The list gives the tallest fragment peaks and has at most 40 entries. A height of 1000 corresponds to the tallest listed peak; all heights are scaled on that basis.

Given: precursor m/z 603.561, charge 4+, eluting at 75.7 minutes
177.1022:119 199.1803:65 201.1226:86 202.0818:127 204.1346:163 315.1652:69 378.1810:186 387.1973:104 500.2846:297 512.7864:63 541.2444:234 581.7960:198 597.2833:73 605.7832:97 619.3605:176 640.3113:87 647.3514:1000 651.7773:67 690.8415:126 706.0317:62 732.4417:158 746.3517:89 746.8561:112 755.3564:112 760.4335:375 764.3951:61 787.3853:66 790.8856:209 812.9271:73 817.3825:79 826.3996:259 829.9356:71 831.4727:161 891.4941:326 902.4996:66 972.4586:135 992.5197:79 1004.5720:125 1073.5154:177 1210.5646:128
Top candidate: RTELFIAAEGIHTGQFVYC[+71.0371]GK - good, 90%
Mods: propionamide on C19
Theoretical neutral mass: 2410.2104 Da
Backbone bonds with an ion: 15 of 20
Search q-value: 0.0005
From protein: Large ribosomal subunit protein uL2 (RPL8, P62917)
Protein positions: 72-92
Residues the ladder does not order: R1-E3, G10-I11, G14-Q15, G20-K21
Fragment assignments:
177.1022:119[n/a] 199.1803:65[n/a] 201.1226:86[n/a] 202.0818:127[n/a] 204.1346:163[y2] 315.1652:69[n/a] 378.1810:186[y3] 387.1973:104[b3] 500.2846:297[b4] 512.7864:63[n/a] 541.2444:234[y4] 581.7960:198[n/a] 597.2833:73[y10-NH3 2+] 605.7832:97[y10 2+] 619.3605:176[a5] 640.3113:87[y5] 647.3514:1000[b5] 651.7773:67[n/a] 690.8415:126[y12 2+] 706.0317:62[n/a] 732.4417:158[a6] 746.3517:89[y13-H2O 2+] 746.8561:112[y13-NH3 2+] 755.3564:112[y13 2+] 760.4335:375[b6] 764.3951:61[n/a] 787.3853:66[y6] 790.8856:209[y14 2+] 812.9271:73[b15 2+] 817.3825:79[y15-H2O 2+] 826.3996:259[y15 2+] 829.9356:71[n/a] 831.4727:161[b7] 891.4941:326[n/a] 902.4996:66[b8] 972.4586:135[y8] 992.5197:79[n/a] 1004.5720:125[n/a] 1073.5154:177[y9] 1210.5646:128[y10]

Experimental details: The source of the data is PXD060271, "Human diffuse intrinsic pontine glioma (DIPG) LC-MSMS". The specimen is from Homo sapiens. The study examines how H3.3K27M oncohistones drive CREB5/ID1 expression to sustain stem-like states in diffuse intrinsic pontine glioma (DIPG) cells, and how CREB5 works with the chromatin remodeler BRG1. This dataset is an anti-Flag immunoprecipitation mass spectrometry experiment in DIPG cells, comparing a Flag-tagged bait with an empty vector control. Experimental condition: material: cells; extract: anti-Flag immunoprecipitation. Proteolysis: trypsin. Spectra were recorded on Q Exactive HF using HCD fragmentation.